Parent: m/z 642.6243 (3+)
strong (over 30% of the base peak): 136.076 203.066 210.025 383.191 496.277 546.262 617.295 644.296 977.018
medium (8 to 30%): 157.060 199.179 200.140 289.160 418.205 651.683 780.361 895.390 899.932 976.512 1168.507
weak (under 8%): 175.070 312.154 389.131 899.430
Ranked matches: {"SDADLQKSWDYAQEGGR": 0.99}
Modifications: none
Precursor error: -2.1 ppm
Intensity explained: 43%
Backbone bonds with an ion: 9 of 16
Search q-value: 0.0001
Protein: Formate-dependent phosphoribosylglycinamide formyltransferase (purT, Q88MW1)
Location: 170-186
Protein's organism: Pseudomonas putida
Residues the ladder does not order: S1-D2, A3-D4, L5-K7, S8-W9, G15-R17
Labelled peaks:
289.160	y(3)
418.205	y(4)
546.262	y(5)
617.295	y(6)
780.361	y(7)
895.390	y(8)
1168.507	y(10)
203.066	b(2)
389.131	b(4)
175.070	a(2)
136.076	immonium Y

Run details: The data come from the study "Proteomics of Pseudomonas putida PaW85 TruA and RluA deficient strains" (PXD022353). Taxonomy: Pseudomonas putida KT2440. The peptides result from digestion with trypsin. Acquisition was done on LTQ Orbitrap XL.